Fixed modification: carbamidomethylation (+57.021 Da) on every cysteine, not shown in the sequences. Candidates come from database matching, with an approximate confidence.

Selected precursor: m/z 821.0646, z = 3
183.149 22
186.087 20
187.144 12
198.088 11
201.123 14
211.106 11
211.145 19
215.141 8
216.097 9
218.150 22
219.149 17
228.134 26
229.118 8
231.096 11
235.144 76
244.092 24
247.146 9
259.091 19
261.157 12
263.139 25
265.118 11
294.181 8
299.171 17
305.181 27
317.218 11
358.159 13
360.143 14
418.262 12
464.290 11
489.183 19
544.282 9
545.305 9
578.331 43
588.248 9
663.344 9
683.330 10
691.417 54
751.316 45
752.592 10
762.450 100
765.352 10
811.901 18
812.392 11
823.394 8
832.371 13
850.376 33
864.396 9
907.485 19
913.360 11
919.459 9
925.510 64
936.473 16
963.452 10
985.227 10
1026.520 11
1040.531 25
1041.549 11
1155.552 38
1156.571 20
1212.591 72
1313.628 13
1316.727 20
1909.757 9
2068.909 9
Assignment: VYTEEEVLANTGN(deam)DYALNFVAK
Assignment confidence: confident
Also possible: none
Chemical formula: C110H165N25O39
Mass error: +0.9 ppm
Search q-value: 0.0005
Source protein: Type I phosphodiesterase/nucleotide pyrophosphatase (Fjoh_0023, A5FP14)
Organism: Flavobacterium johnsoniae
Observed mass: 2460.172 Da
Residues the ladder does not order: V1-Y2, T3-E6, A9-N10, A21-K22
Ions assigned: 186.087 is int(AN); 198.088 is int(NT-H2O); 201.123 is y2-NH3; 211.106 is int(EV-H2O); 216.097 is int(NT); 218.150 is y2; 219.149 is int(FV-CO); 228.134 is int(LN); 229.118 is int(EV); 231.096 is int(TE); 235.144 is a2; 247.146 is int(FV); 259.091 is int(EE); 263.139 is b2; 265.118 is int(YT); 299.171 is int(LAN); 317.218 is y3; 358.159 is int(EEV); 464.290 is y4; 489.183 is int(TEEE); 578.331 is y5; 691.417 is y6; 751.316 is b6; 762.450 is y7; 832.371 is b7-H2O; 850.376 is b7; 925.510 is y8; 963.452 is b8; 1040.531 is y9; 1155.552 is y10; 1212.591 is y11; 1313.628 is y12

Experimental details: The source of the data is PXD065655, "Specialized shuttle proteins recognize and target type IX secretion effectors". Derived from Flavobacterium johnsoniae. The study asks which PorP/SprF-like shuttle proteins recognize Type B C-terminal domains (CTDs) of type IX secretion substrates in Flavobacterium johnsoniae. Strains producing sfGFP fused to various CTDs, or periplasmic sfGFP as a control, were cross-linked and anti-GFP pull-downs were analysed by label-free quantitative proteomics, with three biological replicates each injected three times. Sample conditions: strain: CJ1827 (streptomycin-resistant derivative of ATCC 17061); material: cell lysate; medium: Casitone Yeast Extract (CYE); extract: anti-GFP co-immunoprecipitation after DSSO cross-linking. Digestion was done with trypsin. The mass spectrometer was Q Exactive Plus. Note that fragments of known charge are reported as if singly charged.